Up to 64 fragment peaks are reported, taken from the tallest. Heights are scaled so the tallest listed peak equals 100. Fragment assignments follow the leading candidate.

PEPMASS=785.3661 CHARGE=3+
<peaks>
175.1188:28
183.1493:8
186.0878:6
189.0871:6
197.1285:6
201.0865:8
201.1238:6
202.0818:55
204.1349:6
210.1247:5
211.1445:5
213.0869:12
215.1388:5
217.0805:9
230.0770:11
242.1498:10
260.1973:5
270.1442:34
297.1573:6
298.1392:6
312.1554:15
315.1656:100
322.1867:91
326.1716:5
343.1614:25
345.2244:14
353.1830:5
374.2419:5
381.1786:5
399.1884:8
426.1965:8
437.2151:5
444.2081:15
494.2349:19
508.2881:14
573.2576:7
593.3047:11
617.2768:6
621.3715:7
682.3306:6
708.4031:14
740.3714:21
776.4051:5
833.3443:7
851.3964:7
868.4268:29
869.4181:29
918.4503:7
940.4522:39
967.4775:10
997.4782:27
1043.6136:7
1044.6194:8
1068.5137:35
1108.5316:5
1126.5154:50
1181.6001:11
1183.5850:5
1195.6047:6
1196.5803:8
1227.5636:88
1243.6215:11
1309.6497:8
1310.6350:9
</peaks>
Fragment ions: y1 at 175.1188; a2 at 189.0871; b2 at 217.0805; b3-H2O at 312.1554; y3 at 345.2244; y4 at 508.2881; y5 at 621.3715; y6 at 708.4031; y7 at 868.4268; y8 at 997.4782; y9 at 1068.5137; y10 at 1181.6001; y11 at 1309.6497
Putative peptide: DTIQDWTGQQLAEC(cam)SLYGIR, 0.90
Modifications: carbamidomethylation on C14
Calculated mass: 2353.1009 Da
Explained intensity: 21%
Source protein: Uncharacterized protein (PTTT1_LOCUS36188, A0A8J9X789)
Location: 22-41
Organism: Phaeodactylum tricornutum
Order taken from the database: D1-T2, I3-Q9, G18-I19

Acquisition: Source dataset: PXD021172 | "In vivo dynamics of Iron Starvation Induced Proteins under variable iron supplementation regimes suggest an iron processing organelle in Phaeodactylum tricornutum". Source species: Phaeodactylum tricornutum. Sample conditions: material: cells. The digesting enzyme was trypsin. MS/MS acquired on Q Exactive Plus.